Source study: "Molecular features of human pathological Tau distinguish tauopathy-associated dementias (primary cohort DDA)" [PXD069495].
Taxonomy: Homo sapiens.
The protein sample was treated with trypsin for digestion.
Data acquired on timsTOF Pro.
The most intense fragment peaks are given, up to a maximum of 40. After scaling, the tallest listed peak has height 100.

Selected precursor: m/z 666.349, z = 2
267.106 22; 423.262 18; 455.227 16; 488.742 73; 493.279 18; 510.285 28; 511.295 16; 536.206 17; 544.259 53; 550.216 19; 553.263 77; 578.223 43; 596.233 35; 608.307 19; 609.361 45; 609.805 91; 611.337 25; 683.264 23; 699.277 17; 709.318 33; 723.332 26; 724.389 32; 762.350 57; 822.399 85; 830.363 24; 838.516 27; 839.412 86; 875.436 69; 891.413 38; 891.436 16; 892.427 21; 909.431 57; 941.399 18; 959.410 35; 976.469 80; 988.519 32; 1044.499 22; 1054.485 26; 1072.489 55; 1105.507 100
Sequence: ILEHDDVSYLK (99%)
Monoisotopic mass: 1330.6769 Da; Backbone bonds with an ion: 9 of 10; Observed mass: 1330.683 Da; Order not fixed by the main ion series: L10-K11
Peaks accounted for: y3 423.262 | y5 609.361 | y6 724.389 | y7 839.412 | y8 976.469 | y8^2 488.742 | y9 1105.507 | y9^2 553.263 | y10^2 609.805 | b4 493.279 | b5 608.307 | b6 723.332 | b7 822.399 | b8 909.431 | b9 1072.489 | y9-18^2 544.259 | b8-18 891.413 | b9-18 1054.485 | a9 1044.499